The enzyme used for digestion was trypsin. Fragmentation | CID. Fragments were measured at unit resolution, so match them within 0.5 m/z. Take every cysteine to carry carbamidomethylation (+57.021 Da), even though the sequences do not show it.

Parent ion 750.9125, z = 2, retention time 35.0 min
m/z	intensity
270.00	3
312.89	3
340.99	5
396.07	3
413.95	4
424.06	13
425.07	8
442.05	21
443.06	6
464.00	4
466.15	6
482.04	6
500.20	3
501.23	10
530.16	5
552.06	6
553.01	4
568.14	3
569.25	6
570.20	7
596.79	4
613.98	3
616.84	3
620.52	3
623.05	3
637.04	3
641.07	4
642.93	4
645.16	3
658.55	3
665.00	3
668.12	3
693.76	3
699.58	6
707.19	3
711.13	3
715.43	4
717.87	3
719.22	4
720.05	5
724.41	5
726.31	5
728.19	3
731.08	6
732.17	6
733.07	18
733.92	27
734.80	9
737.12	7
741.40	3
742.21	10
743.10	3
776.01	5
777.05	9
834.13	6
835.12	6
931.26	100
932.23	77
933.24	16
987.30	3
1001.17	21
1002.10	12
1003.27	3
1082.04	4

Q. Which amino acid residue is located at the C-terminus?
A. Arginine, R.

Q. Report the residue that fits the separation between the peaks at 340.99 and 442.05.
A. Gap of 101.06 observed, consistent with residue mass 101.05 for threonine (T).

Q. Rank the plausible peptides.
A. {"(pyro)-QSAATKPPPAPSPLR": 0.98}

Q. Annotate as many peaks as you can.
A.
| m/z | ion |
|---|---|
| 312.89 | a4+ |
| 340.99 | b4+ |
| 413.95 | a5+ |
| 424.06 | b5-H2O+ |
| 442.05 | b5+ |
| 443.06 | b5+ iso1 |
| 569.25 | y5+ |
| 570.20 | b6+ |
| 719.22 | y7-H2O+ |
| 737.12 | y7+ |
| 834.13 | y8+ |
| 931.26 | y9+ |

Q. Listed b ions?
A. b4, b5 and b6.

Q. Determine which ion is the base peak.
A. m/z 931.26 is assigned as y9+, that is, the last 9 residues (PPPAPSPLR), charge 1+.

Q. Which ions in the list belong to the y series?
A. y5, y7, y8 and y9.